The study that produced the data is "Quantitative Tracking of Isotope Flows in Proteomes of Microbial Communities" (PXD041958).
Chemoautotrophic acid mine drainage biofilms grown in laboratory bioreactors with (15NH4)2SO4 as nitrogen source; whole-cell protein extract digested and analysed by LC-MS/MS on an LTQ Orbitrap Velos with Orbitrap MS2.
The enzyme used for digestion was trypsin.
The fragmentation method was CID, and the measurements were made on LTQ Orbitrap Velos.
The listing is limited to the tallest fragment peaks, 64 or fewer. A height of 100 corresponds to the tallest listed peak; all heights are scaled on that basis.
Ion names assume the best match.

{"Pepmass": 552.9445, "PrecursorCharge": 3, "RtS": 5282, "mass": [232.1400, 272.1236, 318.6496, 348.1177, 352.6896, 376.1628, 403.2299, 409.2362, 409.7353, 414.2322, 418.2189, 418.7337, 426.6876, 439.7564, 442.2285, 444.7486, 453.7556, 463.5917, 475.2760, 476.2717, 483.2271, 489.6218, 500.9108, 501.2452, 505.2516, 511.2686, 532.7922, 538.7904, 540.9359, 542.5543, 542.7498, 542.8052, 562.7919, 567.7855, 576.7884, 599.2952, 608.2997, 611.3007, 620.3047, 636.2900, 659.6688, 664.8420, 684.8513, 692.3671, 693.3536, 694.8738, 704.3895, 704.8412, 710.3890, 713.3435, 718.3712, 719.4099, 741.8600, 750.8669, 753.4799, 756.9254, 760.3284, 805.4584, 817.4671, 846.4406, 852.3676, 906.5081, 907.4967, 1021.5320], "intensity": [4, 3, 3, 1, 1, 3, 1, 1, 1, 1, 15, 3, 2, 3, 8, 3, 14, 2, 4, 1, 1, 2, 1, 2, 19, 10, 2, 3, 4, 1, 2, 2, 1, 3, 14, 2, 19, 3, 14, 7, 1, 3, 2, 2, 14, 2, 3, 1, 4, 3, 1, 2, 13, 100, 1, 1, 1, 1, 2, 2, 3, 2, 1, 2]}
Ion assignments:
- y(2), 232.1400
- y(3), 418.2189
- y(4), 505.2516
- y(5), 636.2900
- y(5)^2+, 318.6496
- y(6)^2+, 376.1628
- y(7), 852.3676
- y(7)^2+, 426.6876
- y(8)^2+, 483.2271
- y(10)^2+, 608.2997
- y(11)^2+, 664.8420
- y(12)^2+, 693.3536
- y(13)^2+, 750.8669
- y(13)^3+, 500.9108
- b(3), 272.1236
- b(5), 442.2285
- b(7), 692.3671
- b(8), 805.4584
- b(8)^2+, 403.2299
- b(9), 906.5081
- b(9)^2+, 453.7556
- b(10), 1021.5320
- b(10)^2+, 511.2686
- b(11)^2+, 576.7884
- b(12)^2+, 620.3047
- b(13)^2+, 713.3435
- b(14)^2+, 741.8600
- y(9)-H2O^2+, 542.7498
- y(10)-H2O^2+, 599.2952
- b(9)-H2O^2+, 444.7486
- b(11)-H2O^2+, 567.7855
- b(12)-H2O^2+, 611.3007
- a(5), 414.2322
- y(13)^3+ 13C, 501.2452
Best match: GVDGLLHITDMSWGR - very strong
Mods: none
Calculated mass: 1655.8090 Da
Backbone bonds with an ion: 12 of 14
Neutral mass: 1655.812 Da
Cleavage: one end was not made by the enzyme